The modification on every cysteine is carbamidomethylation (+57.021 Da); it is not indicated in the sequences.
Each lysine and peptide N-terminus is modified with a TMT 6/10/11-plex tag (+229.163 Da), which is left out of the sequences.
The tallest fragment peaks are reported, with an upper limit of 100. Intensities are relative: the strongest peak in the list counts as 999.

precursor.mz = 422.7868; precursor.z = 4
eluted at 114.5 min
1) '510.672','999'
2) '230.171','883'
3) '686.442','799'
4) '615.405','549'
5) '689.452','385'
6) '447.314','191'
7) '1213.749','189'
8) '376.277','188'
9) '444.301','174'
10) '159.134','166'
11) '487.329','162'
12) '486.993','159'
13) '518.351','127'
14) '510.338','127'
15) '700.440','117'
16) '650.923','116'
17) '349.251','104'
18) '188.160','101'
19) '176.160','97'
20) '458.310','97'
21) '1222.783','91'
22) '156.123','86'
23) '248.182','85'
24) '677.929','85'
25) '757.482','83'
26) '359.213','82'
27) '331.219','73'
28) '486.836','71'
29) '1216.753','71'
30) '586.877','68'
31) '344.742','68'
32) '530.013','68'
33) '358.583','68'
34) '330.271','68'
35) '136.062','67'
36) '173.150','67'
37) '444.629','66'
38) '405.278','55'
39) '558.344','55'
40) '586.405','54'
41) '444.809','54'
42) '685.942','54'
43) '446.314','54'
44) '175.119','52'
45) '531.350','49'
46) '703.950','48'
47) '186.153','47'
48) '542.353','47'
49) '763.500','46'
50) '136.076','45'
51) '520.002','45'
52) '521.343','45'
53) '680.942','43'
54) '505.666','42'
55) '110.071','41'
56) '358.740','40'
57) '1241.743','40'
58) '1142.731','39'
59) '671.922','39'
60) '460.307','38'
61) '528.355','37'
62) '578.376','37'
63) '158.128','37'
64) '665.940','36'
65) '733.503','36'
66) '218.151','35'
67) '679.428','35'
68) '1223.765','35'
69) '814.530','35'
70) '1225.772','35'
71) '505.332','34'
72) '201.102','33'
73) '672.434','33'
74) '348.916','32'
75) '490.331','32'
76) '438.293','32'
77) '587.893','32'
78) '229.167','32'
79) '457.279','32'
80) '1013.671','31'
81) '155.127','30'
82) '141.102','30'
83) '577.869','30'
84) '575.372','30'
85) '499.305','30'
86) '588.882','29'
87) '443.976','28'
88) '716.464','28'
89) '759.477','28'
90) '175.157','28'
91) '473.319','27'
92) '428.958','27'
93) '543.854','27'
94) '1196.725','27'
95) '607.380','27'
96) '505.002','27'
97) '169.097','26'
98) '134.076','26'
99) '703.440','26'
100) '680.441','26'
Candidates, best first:
- EKKPAAK: confident
PTMs: only the fixed ones
Molecular formula: C66[13C]16H142N14[15N]4O18
Theoretical neutral mass: 1687.1168 Da
Precursor error: +0.8 ppm
Intensity explained: 25%
Bond coverage: 6 of 6
Species: Mus musculus
Precursor neutral mass: 1687.118 Da
Order not shown by the fragments: none
Interpreted peaks:
- tag ion, 230.171
- y4, 615.405
- y2, 447.314
- y1, 376.277
- y3, 518.351
- b1, 359.213
- a1, 331.219
- y5^2, 486.836
- b3^3, 358.583
- b2^2, 358.740
- b6^3, 438.293
- y6^3, 443.976

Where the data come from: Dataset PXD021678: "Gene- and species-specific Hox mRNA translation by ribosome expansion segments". Organism: Mus musculus. Recorded for this sample: strain: C3H/10T1/2; material: cell lysate; extract: 4xS1m aptamer RNA pulldown, RNase A eluate. Protease used: trypsin. Note that the data were acquired on LTQ Orbitrap Elite with HCD fragmentation.